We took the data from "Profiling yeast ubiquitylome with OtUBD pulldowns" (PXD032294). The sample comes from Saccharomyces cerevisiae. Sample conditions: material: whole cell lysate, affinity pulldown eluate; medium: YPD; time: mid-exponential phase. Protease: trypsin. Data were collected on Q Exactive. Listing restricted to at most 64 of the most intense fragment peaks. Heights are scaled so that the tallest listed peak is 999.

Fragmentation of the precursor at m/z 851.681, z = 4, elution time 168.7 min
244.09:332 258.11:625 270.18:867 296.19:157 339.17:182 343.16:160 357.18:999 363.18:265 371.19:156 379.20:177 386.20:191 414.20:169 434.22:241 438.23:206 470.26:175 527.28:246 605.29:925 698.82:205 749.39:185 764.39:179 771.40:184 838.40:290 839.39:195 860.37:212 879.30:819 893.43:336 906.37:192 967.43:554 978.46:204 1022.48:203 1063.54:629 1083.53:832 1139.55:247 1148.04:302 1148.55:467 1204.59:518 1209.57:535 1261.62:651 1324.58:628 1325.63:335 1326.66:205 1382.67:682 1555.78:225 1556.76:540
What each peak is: 244.09 is internal NE; 258.11 is internal QE; 270.18 is b3; 339.17 is internal INE-H2O; 343.16 is internal GVAD; 357.18 is internal INE; 363.18 is y3; 371.19 is internal ADAI; 414.20 is internal DAIN; 434.22 is y4; 438.23 is b5-H2O; 470.26 is internal INEL; 527.28 is b6; 605.29 is y10++; 838.40 is y7; 967.43 is y8; 978.46 is y16++; 1083.53 is y18++; 1139.55 is y19-NH3++; 1148.04 is y19++; 1148.55 is y19++ 13C; 1204.59 is y20++; 1209.57 is y10; 1324.58 is y11; 1325.63 is y22++; 1382.67 is y23++; 1555.78 is b28-H2O++
Assignment: IGVADAINELLEPIRQEFADNKEFQEASEK - probable
Modifications: none | Elemental formula: C149H235N39O52 | Matched intensity: 68% | Backbone bonds with an ion: 14 of 29 | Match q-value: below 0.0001 | Source protein: Tyrosine--tRNA ligase (TYS1, A6ZUJ6) | Location: 324-353 | Species: Saccharomyces cerevisiae | Residues the ladder does not order: I1-V3, A4-A6, E9-L10, P13-I14, R15-A19, N21-K22, F24-E26, S28-K30